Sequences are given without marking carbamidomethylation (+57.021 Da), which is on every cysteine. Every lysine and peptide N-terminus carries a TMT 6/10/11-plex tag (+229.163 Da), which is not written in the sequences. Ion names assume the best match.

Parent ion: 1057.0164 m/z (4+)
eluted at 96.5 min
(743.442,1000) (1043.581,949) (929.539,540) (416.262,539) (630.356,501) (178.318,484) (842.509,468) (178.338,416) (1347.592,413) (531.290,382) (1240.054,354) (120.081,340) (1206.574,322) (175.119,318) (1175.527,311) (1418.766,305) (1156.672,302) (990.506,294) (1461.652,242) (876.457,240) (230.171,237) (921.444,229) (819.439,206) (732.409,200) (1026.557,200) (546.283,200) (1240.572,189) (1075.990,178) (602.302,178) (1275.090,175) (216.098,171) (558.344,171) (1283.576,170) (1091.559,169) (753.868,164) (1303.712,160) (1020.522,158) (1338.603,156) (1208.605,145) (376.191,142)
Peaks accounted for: 175.119 = y1 +R, 416.262 = y3 +LQ, 531.290 = y4 +D, 630.356 = y5 +V, 743.442 = y6 +I, 842.509 = y7 +V, 929.539 = y8 +S, 1043.581 = y9 +N, 1156.672 = y10 +L, 1418.766 = y12 +DF, 558.344 = b3 +QLS, 732.409 = b5 +SS, 819.439 = b6 +S, 876.457 = b7 +G, 990.506 = b8 +N, 1091.559 = b9 +T, 1206.574 = b10 +D, 1075.990 = b18^2, 1175.527 = b20^2 +AQ, 1240.054 = b21^2 +E, 1283.576 = b22^2 +S, 1347.592 = b23^2 +Q, 1461.652 = b25^2 +ID, 1026.557 = y9-NH3, 1338.603 = b23-H2O^2, 216.098 = int. NT, 120.081 = imm. F, 230.171 = intact tag
Best match: QLSSSSGNTDTQADEDERAQESQIDFLNSVIVDLQR
Confidence: confident, 99%
Modifications: only the fixed ones | Cleavages seen: 23 of 35 | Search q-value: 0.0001 | Species: Homo sapiens | Precursor neutral mass: 4224.036 Da | Stretches of unproven order: Q1-S3, T11-R18, A19-Q20, L34-Q35

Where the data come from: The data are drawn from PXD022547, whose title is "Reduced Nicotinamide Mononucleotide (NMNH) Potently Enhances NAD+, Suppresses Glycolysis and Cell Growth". The sample under study is from Homo sapiens. The sample: material: cultured cells. Digestion of the proteins employed trypsin. Recorded with HCD fragmentation (instrument: Orbitrap Fusion Lumos).